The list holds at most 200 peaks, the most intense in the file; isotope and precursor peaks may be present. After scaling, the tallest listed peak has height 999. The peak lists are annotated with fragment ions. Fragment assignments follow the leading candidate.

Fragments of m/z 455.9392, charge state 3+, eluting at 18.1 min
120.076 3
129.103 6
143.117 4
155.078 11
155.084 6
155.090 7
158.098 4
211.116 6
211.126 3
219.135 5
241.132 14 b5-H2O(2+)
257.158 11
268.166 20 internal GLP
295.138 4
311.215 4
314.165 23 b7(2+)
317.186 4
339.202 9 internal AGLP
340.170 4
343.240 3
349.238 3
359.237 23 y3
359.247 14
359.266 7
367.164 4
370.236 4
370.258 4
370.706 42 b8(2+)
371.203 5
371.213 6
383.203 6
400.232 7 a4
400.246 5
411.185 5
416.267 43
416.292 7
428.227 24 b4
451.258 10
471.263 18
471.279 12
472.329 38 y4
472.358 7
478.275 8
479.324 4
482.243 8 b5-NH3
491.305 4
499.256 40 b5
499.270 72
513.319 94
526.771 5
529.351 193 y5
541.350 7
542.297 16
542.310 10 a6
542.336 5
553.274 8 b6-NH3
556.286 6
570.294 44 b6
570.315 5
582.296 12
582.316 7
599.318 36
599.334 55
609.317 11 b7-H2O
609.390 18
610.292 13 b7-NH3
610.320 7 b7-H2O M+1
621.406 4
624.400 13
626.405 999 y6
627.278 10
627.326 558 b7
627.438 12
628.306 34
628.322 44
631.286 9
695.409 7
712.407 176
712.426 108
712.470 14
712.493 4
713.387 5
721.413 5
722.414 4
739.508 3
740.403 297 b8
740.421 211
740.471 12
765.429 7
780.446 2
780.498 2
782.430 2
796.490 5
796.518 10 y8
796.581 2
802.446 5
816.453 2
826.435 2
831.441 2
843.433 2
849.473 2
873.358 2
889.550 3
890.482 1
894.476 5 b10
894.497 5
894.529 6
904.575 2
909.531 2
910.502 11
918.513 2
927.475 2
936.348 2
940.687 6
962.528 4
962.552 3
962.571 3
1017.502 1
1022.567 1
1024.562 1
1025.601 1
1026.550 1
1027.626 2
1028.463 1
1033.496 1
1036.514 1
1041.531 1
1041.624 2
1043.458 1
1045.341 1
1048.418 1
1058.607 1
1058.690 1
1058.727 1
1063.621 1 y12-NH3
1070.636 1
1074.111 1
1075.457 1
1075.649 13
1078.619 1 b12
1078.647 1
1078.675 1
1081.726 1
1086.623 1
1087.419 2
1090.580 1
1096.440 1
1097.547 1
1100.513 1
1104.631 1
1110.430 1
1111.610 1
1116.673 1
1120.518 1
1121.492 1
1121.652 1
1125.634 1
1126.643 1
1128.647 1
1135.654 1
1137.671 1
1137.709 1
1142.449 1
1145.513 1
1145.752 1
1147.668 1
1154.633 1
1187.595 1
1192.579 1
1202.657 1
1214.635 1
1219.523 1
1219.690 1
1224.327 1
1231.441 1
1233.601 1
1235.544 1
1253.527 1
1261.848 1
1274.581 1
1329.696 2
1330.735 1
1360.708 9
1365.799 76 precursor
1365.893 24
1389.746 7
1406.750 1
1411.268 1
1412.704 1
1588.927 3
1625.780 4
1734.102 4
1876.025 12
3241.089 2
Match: REAAAAGLPGLARL
Posterior probability: 99%
Theoretical neutral mass: 1364.7888 Da | Error: +5.1 ppm | Bond coverage: 9 of 13 | Protein match: Carboxypeptidase D (CPD, O75976) | Protein's organism: Homo sapiens | Precursor neutral mass: 1364.796 Da

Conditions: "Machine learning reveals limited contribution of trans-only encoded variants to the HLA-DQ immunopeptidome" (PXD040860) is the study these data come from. organism=Homo sapiens. Which protease was used? None; the peptides were measured undigested. Analysis was carried out on TripleTOF 5600.